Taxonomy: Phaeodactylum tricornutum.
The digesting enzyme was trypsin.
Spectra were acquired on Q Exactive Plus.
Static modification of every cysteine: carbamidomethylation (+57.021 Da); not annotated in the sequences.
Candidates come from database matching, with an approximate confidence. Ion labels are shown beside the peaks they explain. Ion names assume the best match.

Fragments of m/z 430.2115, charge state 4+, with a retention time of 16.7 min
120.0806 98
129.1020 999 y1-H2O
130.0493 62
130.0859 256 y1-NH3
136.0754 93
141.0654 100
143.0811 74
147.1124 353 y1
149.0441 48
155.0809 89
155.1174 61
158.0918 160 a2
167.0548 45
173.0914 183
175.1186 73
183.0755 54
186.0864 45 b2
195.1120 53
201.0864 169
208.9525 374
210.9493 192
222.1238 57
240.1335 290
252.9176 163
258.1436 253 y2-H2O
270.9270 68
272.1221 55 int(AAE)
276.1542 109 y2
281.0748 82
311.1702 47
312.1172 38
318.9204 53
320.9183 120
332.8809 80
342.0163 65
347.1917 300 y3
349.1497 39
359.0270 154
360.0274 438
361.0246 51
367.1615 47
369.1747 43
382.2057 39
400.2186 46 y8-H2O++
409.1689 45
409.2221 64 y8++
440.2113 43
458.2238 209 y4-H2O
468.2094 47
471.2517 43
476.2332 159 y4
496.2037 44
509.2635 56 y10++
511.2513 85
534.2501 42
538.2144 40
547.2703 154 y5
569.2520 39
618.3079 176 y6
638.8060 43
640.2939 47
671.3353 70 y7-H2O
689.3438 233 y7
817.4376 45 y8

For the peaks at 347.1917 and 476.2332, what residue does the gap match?
The interval measures 129.0415 and matches glutamate (E), residue mass 129.0426.

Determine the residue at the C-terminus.
Lysine [K].

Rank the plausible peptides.
NAEKEEAEKAAAEAEK, near certain